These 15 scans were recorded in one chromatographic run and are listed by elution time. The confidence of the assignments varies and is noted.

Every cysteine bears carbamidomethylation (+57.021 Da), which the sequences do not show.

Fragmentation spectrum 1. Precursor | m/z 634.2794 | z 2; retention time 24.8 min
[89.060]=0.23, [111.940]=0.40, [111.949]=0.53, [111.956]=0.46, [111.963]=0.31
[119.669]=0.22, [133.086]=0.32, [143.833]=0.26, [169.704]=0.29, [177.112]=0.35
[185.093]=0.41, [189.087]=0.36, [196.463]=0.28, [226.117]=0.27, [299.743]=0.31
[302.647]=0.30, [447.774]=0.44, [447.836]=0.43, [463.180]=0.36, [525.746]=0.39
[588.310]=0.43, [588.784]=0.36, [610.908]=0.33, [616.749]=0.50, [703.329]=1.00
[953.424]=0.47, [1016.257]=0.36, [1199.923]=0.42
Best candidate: ESPSYDTPSQR selected as M+1
How sure: 0.85
Competing matches: other (0.15)
Monoisotopic mass: 1265.5524 Da | Observed mass: 1266.544 Da (M+1 peak)
Annotated peaks: a(2) 189.087 | int(PSYD) 463.180 | y(9)++ 525.746 | y(5) 588.310 | y(6) 703.329 | y(8) 953.424

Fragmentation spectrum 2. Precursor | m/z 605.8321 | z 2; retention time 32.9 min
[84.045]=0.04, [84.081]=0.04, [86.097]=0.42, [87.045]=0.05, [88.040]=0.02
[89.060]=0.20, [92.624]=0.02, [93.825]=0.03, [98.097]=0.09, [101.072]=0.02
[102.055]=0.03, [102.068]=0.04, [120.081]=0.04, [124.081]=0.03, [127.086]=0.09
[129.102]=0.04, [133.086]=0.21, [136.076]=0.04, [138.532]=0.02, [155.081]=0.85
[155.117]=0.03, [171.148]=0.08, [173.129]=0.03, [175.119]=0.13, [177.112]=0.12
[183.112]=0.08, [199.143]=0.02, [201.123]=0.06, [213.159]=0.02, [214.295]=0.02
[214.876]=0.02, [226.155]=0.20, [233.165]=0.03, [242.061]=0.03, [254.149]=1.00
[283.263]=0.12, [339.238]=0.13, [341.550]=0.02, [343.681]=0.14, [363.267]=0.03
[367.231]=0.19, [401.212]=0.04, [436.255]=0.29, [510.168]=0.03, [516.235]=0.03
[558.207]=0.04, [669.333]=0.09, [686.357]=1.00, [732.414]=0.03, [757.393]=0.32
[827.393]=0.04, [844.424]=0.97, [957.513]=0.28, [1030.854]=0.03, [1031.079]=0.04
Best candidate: (+26.02)-AGVISAPQSQAR
How sure: 0.90
Monoisotopic mass: 1209.6466 Da | Observed mass: 1209.650 Da
Annotated peaks: imm(Q-NH3) 84.045 | imm(L/I) 86.097 | imm(Q) 101.072 | a(2) 127.086 | b(2) 155.081 | int(IS-CO) 173.129 | y(1) 175.119 | int(IS-H2O) 183.112 | int(IS) 201.123 | int(VI) 213.159 | a(3) 226.155 | b(3) 254.149 | a(4) 339.238 | y(6)++ 343.681 | b(4) 367.231 | b(5)-H2O 436.255 | y(6)-NH3 669.333 | y(6) 686.357 | y(7) 757.393 | y(8)-NH3 827.393 | y(8) 844.424 | y(9) 957.513

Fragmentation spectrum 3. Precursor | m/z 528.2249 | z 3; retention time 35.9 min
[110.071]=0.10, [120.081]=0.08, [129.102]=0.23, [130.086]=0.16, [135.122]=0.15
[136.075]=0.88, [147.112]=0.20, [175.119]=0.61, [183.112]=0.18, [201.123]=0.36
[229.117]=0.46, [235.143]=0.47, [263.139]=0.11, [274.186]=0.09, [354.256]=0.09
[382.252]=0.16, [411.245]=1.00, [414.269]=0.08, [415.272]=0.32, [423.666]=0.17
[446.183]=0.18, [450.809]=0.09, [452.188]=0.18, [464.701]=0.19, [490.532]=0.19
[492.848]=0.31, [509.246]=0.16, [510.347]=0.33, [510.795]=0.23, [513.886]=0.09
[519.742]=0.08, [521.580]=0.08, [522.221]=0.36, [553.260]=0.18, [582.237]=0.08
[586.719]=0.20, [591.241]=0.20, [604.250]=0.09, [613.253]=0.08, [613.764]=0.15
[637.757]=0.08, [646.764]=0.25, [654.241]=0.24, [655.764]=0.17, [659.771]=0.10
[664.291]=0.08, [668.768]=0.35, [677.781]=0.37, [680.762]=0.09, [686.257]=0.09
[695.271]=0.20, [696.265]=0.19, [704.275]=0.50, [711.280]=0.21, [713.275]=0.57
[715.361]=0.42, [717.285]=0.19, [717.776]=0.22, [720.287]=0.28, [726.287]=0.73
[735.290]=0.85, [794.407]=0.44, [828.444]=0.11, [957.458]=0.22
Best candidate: IDESSLTGESDHVR and a calcium ion in place of two protons (+37.947 Da), position not fixed by the fragments
How sure: 0.40
Competing matches: other (0.60)
Observed mass: 1581.653 Da
Annotated peaks: imm(H) 110.071 | y(1) 175.119 | a(2) 201.123 | b(2) 229.117 | y(2) 274.186 | y(3) 411.245 | y(12)+++ 452.188 | y(13)+++ 490.532 | y(4)-NH3 509.246 | p-H2O+++ 522.221 | y(11)-H2O++ 604.250 | y(11)++ 613.253 | y(12)-H2O++ 668.768 | y(12)++ 677.781 | y(13)-H2O++ 726.287 | y(13)++ 735.290

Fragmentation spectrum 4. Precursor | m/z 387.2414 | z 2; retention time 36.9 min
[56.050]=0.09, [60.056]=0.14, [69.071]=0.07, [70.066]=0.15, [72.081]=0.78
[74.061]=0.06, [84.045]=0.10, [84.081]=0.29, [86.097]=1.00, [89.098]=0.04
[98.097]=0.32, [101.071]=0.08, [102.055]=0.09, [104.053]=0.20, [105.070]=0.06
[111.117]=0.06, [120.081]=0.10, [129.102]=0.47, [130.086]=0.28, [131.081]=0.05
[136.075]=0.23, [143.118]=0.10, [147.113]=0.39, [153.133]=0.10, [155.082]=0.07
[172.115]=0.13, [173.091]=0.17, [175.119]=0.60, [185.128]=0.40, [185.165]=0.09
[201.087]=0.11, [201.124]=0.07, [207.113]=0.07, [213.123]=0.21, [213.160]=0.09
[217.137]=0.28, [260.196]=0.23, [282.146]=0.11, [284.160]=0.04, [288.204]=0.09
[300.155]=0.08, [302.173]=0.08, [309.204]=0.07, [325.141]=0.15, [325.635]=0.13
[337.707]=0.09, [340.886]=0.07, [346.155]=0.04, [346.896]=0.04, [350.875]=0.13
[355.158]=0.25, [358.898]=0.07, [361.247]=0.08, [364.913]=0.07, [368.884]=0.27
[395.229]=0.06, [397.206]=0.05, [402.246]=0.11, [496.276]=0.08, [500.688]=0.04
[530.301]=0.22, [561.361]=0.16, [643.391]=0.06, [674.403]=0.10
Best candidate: unknown
Observed mass: 772.468 Da

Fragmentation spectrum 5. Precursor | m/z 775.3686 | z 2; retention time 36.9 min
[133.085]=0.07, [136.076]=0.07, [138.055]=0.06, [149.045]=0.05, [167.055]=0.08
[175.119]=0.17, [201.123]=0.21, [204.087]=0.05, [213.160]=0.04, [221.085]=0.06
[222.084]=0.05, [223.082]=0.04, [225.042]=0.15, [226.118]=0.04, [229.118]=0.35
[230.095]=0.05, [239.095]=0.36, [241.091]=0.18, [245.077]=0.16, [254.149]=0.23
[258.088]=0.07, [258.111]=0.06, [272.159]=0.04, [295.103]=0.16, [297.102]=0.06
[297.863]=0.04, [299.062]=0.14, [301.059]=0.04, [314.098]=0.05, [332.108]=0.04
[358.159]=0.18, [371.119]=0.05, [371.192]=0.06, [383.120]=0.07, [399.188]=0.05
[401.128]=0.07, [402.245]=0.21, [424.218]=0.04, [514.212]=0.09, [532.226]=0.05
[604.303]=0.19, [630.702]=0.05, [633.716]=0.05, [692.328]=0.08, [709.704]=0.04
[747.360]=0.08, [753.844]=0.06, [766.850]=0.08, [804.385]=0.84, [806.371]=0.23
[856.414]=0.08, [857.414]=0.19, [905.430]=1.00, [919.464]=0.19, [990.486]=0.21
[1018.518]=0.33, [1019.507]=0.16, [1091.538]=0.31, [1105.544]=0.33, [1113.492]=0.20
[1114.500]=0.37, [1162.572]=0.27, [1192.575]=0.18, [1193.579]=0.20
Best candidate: IDESSLTGE(+14.02)SDQVR
How sure: 0.90
Monoisotopic mass: 1548.7267 Da | Observed mass: 1548.723 Da
Annotated peaks: y(1) 175.119 | a(2) 201.123 | b(2) 229.118 | int(DE) 245.077 | int(LTG-H2O) 254.149 | int(LTG) 272.159 | int(DES-H2O) 314.098 | int(DES) 332.108 | b(3) 358.159 | y(3) 402.245 | b(5)-H2O 514.212 | b(5) 532.226 | y(5) 604.303 | y(6) 747.360 | p-NH3++ 766.850 | y(7) 804.385 | y(8) 905.430 | y(9) 1018.518 | y(10) 1105.544 | y(11) 1192.575 | y(11) iso1 1193.579

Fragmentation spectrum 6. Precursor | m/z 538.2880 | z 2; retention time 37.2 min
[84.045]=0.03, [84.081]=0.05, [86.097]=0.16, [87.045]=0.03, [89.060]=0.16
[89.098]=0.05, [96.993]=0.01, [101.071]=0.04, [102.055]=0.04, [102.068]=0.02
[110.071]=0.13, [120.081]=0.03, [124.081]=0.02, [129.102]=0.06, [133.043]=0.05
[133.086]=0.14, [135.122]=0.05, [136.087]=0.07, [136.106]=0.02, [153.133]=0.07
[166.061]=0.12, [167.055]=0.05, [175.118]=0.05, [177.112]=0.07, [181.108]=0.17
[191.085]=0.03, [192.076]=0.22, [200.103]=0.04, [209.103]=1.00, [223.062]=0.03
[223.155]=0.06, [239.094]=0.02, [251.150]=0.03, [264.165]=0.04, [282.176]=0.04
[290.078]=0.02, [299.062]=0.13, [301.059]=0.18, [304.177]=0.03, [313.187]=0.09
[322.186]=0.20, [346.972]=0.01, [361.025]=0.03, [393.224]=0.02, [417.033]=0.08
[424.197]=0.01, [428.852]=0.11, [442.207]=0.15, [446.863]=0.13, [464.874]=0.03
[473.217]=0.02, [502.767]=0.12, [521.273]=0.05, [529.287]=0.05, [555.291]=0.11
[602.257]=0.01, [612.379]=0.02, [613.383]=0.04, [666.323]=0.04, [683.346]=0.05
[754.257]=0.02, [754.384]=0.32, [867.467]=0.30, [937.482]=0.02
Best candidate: AHIAQLCEK(+6.02)
How sure: 0.99
Monoisotopic mass: 1074.5587 Da | Observed mass: 1074.561 Da
Annotated peaks: imm(E-H2O) 84.045 | imm(L/I) 86.097 | imm(Q) 101.071 | imm(E) 102.055 | imm(H) 110.071 | imm(C(cam)) 133.043 | y(1)-H2O 135.122 | y(1)-NH3 136.106 | y(1) 153.133 | a(2) 181.108 | int(AQ) 200.103 | b(2) 209.103 | int(HI-CO) 223.155 | int(HI) 251.150 | y(2)-H2O 264.165 | y(2) 282.176 | int(CE) 290.078 | b(3)-H2O 304.177 | int(IAQ) 313.187 | b(3) 322.186 | b(4) 393.224 | y(3)-H2O 424.197 | y(3) 442.207 | int(AQLC) 473.217 | y(8)++ 502.767 | y(4) 555.291 | y(5)-NH3 666.323 | y(5) 683.346 | y(6) 754.384 | y(7) 867.467

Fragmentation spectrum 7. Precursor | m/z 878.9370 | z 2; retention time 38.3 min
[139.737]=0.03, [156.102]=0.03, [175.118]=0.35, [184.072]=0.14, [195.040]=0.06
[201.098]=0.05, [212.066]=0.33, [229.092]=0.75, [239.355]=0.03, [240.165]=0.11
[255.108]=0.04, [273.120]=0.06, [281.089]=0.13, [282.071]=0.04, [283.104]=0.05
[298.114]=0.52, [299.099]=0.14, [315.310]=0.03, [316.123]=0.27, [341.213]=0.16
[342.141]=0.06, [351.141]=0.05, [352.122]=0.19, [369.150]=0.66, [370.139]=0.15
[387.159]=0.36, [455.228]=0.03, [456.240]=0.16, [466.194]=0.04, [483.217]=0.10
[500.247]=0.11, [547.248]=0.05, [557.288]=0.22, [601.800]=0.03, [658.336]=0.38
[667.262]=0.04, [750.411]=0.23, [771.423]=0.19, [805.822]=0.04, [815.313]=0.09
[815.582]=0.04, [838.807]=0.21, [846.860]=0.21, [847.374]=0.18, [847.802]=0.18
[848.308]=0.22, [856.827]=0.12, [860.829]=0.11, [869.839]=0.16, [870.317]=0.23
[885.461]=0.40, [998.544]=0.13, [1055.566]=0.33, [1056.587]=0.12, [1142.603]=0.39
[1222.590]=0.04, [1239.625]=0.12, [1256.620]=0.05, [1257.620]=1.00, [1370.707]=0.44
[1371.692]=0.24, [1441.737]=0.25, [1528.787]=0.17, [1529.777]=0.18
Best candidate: NNSAIDSGINLTTDTSK(+6.02)
How sure: 0.99
Monoisotopic mass: 1755.8582 Da | Observed mass: 1755.859 Da
Annotated peaks: a(2) 201.098 | b(2)-NH3 212.066 | b(2) 229.092 | y(2) 240.165 | int(NSA-H2O) 255.108 | int(NSA) 273.120 | b(3)-H2O 298.114 | b(3)-NH3 299.099 | b(3) 316.123 | y(3) 341.213 | b(4)-H2O 369.150 | b(4)-NH3 370.139 | b(4) 387.159 | y(4) 456.240 | b(5)-NH3 483.217 | b(5) 500.247 | y(5) 557.288 | y(6) 658.336 | y(7) 771.423 | y(8) 885.461 | y(9) 998.544 | y(10) 1055.566 | y(11) 1142.603 | y(12)-H2O 1239.625 | y(12) 1257.620 | y(13) 1370.707 | y(14) 1441.737 | y(15) 1528.787 | y(15) iso1 1529.777

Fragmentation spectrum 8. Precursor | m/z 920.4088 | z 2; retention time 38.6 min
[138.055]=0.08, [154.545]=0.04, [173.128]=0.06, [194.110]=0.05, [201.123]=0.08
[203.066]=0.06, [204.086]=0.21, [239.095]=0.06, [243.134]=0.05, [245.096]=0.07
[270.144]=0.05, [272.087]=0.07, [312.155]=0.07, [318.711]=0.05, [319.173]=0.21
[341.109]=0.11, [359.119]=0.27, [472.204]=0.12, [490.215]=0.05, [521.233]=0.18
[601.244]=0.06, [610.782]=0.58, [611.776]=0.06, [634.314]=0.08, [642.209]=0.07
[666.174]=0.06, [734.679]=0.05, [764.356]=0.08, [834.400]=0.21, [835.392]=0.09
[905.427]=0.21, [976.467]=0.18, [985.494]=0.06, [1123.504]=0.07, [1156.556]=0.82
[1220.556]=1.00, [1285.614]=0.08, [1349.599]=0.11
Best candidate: DSSSLEPM(+15.99)AAAELSDSGR selected as M+1
How sure: 0.99
Monoisotopic mass: 1837.8000 Da | Observed mass: 1838.803 Da (M+1 peak)
Annotated peaks: int(SL-CO) 173.128 | int(SL) 201.123 | b(2) 203.066 | int(LE) 243.134 | int(PM(+15.99)) 245.096 | b(3)-H2O 272.087 | y(3) 319.173 | b(4)-H2O 359.119 | b(5)-H2O 472.204 | b(5) 490.215 | y(5) 521.233 | b(6)-H2O 601.244 | y(12)++ 610.782 | y(6) 634.314 | y(8) 834.400 | y(9) 905.427 | y(10) 976.467 | y(11) 1123.504 | y(12)-CH4SO 1156.556 | y(12) 1220.556 | y(13) 1349.599

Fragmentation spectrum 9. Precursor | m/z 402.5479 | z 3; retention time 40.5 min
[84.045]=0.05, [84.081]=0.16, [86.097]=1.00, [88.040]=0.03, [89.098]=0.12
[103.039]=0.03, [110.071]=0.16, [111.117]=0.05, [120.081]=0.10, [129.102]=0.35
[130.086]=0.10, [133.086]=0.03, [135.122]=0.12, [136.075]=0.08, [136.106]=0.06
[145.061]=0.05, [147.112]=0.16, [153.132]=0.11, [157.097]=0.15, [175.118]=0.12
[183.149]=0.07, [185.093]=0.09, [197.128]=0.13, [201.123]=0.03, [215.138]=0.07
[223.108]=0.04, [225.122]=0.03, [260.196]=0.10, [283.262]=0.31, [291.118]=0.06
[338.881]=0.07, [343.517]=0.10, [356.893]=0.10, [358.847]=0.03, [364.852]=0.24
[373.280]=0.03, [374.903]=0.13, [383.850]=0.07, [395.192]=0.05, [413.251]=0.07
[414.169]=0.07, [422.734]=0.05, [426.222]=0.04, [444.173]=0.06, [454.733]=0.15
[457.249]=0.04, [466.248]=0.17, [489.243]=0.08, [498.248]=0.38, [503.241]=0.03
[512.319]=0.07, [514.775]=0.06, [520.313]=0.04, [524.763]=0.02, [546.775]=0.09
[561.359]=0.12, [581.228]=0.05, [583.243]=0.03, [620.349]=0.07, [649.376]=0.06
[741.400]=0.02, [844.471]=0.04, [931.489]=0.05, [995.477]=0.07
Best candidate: LPSGSDHVM(+15.99)LK(+6.02)
How sure: 0.99
Monoisotopic mass: 1204.6217 Da | Observed mass: 1204.622 Da
Annotated peaks: imm(L/I) 86.097 | imm(D) 88.040 | imm(H) 110.071 | y(1)-H2O 135.122 | y(1)-NH3 136.106 | y(1) 153.132 | a(2) 183.149 | y(10)+++ 364.852 | y(3) 413.251 | y(8)-CH4SO++ 422.734 | y(7)++ 426.222 | int(PSGSD) 444.173 | y(8)++ 454.733 | y(9)-CH4SO++ 466.248 | y(9)-H2O++ 489.243 | y(9)++ 498.248 | y(4) 512.319 | y(10)-CH4SO++ 514.775 | y(10)++ 546.775 | int(PSGSDH) 581.228 | y(5) 649.376 | y(9)-CH4SO 931.489

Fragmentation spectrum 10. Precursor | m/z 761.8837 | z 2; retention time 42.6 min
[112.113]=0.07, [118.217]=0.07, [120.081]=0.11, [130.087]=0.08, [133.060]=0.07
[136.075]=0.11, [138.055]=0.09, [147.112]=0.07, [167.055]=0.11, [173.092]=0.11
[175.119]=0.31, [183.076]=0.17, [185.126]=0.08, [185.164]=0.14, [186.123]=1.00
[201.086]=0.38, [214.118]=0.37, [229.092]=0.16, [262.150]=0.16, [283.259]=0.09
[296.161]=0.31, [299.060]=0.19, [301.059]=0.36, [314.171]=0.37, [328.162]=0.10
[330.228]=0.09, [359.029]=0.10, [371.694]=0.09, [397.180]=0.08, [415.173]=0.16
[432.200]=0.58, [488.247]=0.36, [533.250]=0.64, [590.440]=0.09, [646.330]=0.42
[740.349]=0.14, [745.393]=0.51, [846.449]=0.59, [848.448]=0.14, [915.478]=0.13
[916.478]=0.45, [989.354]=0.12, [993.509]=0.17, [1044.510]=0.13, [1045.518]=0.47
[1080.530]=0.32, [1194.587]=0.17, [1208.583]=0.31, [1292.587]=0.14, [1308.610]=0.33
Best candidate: NVNNSFTVITPCR selected as M+1
How sure: 0.99
Monoisotopic mass: 1520.7406 Da | Observed mass: 1521.753 Da (M+1 peak)
Annotated peaks: imm(F) 120.081 | y(1) 175.119 | a(2) 186.123 | b(2) 214.118 | int(NN) 229.092 | b(3) 328.162 | y(3)-NH3 415.173 | y(3) 432.200 | y(8)-H2O++ 488.247 | y(4) 533.250 | y(5) 646.330 | y(6) 745.393 | y(7) 846.449 | y(8) 993.509 | y(9) 1080.530 | y(10) 1194.587 | y(11) 1308.610

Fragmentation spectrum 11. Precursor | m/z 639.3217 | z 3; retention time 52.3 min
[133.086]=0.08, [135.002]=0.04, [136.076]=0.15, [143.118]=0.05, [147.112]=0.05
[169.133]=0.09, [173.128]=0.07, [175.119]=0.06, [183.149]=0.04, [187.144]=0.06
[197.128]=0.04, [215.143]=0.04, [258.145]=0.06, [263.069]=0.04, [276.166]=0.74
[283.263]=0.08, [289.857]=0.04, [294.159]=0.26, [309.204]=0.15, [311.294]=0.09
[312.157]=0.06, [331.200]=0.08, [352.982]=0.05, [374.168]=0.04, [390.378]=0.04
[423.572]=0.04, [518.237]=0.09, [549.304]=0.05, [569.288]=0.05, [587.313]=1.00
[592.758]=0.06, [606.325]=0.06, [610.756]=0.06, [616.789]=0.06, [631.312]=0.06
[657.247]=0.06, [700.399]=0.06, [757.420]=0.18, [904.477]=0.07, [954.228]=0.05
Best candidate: VGTYVEVDM(+15.99)FGLPVDTR selected as M+2
How sure: 0.90
Monoisotopic mass: 1912.9241 Da | Observed mass: 1914.943 Da (M+2 peak)
Annotated peaks: imm(Y) 136.076 | int(PV-CO) 169.133 | y(1) 175.119 | int(PV) 197.128 | b(3) 258.145 | int(DM(+15.99)) 263.069 | y(2) 276.166 | y(5)++ 294.159 | int(PVD) 312.157 | y(3)-NH3 374.168 | y(5) 587.313 | b(6)-H2O 631.312 | y(6) 700.399 | y(7) 757.420 | y(8) 904.477

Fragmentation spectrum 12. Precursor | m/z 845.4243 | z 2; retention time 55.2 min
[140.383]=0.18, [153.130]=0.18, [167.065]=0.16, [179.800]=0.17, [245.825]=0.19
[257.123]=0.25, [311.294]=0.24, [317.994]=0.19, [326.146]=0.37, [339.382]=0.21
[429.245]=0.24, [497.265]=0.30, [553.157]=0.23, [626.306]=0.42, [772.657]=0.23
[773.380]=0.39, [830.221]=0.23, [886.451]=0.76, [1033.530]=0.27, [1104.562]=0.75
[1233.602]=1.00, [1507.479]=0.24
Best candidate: AANSLEAFIFETQDK(+6.02)
How sure: 0.99
Monoisotopic mass: 1688.8353 Da | Observed mass: 1688.834 Da
Annotated peaks: b(3) 257.123 | b(4)-H2O 326.146 | y(4) 497.265 | y(5) 626.306 | y(6) 773.380 | y(7) 886.451 | y(8) 1033.530 | y(9) 1104.562 | y(10) 1233.602

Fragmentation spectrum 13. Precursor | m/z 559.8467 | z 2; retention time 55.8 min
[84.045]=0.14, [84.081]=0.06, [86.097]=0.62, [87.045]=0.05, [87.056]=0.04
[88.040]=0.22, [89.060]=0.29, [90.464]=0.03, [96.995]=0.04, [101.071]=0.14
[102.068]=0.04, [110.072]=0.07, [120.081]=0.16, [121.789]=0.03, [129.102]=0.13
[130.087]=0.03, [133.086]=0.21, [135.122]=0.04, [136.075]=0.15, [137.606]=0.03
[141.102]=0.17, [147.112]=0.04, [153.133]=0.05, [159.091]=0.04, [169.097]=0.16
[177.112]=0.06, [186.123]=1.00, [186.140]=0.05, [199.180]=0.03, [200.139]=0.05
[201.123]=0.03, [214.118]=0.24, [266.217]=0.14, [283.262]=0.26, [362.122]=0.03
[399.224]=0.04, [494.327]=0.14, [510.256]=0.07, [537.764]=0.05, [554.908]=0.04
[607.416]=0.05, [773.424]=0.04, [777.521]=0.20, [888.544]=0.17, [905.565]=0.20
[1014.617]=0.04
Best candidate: NVQGIIDILK(+6.02)
How sure: 0.99
Monoisotopic mass: 1117.6802 Da | Observed mass: 1117.679 Da
Annotated peaks: imm(Q-NH3) 84.045 | imm(L/I) 86.097 | a(1) 87.056 | imm(D) 88.040 | imm(Q) 101.071 | y(1)-H2O 135.122 | y(1) 153.133 | a(2) 186.123 | b(2) 214.118 | y(2) 266.217 | int(GIID) 399.224 | y(4) 494.327 | y(5) 607.416 | y(7) 777.521 | y(8)-NH3 888.544

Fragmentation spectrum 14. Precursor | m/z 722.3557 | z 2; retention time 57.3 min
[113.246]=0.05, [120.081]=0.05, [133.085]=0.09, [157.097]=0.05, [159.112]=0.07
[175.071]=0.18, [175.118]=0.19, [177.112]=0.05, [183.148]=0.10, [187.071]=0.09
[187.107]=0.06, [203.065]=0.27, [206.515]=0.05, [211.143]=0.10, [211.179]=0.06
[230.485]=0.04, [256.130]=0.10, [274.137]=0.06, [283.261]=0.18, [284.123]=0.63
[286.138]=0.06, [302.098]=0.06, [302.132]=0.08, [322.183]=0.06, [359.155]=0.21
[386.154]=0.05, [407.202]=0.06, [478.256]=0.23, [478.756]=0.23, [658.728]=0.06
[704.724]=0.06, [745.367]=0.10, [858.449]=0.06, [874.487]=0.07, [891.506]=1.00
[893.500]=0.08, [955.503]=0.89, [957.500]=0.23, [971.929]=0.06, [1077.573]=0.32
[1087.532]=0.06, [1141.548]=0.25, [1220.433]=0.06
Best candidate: DSVGEPLYM(+15.99)LFR selected as M+1
How sure: 0.99
Monoisotopic mass: 1441.6912 Da | Observed mass: 1442.697 Da (M+1 peak)
Annotated peaks: imm(F) 120.081 | int(VG) 157.097 | int(SV-CO) 159.112 | a(2) 175.071 | y(1) 175.118 | int(PL-CO) 183.148 | int(GE) 187.071 | int(SV) 187.107 | b(2) 203.065 | int(PL) 211.143 | a(3) 274.137 | b(3)-H2O 284.123 | int(VGE) 286.138 | b(3) 302.132 | y(2) 322.183 | b(4) 359.155 | y(7)++ 478.256 | y(7)++ iso1 478.756 | y(5) 745.367 | y(6) 858.449 | y(7)-CH4SO 891.506 | y(7) 955.503 | y(9)-CH4SO 1077.573

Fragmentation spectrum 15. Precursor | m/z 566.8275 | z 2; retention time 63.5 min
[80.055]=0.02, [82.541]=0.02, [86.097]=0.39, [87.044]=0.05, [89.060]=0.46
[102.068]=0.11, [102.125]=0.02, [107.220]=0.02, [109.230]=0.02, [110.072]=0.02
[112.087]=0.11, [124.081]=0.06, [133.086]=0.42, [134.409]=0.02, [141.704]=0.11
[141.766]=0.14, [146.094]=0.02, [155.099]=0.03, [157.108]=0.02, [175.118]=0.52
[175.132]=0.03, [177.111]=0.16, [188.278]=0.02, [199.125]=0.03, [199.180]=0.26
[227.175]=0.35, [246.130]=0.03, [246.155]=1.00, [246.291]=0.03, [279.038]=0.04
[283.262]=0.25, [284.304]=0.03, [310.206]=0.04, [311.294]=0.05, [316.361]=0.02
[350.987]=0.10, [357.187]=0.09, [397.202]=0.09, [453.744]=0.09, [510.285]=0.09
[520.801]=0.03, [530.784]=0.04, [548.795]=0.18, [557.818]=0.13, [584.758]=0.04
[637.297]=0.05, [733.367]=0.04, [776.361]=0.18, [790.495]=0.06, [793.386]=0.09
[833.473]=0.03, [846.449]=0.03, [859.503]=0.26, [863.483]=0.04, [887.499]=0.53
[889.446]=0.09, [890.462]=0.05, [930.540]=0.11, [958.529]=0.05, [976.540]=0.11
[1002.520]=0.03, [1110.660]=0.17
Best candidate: LLLPWLEAR with a sodium ion in place of a proton (+21.982 Da); the site is not settled
How sure: 0.90
Observed mass: 1131.640 Da
Annotated peaks: imm(L/I) 86.097 | imm(R-NH3) 112.087 | y(1)-H2O 157.108 | y(1) 175.118 | a(2) 199.180 | b(2) 227.175 | y(2) 246.155 | y(6)++ 397.202 | y(7)++ 453.744 | y(8)++ 510.285 | p-H2O++ 557.818 | y(6)-NH3 776.361 | a(7) 859.503 | b(7) 887.499 | y(7)-NH3 889.446 | a(8) 930.540 | b(8) 958.529

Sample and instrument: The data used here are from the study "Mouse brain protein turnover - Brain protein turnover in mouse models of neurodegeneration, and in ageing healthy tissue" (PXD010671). Origin (species): Mus musculus. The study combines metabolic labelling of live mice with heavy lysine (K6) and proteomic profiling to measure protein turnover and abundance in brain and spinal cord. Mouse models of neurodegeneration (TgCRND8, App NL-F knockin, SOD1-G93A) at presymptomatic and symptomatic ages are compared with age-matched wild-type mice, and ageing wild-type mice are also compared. Recorded for this sample: medium: heavy lysine (13C6-lysine) diet. Digestion was done with trypsin. The instrument was Q Exactive, and the fragmentation method was HCD.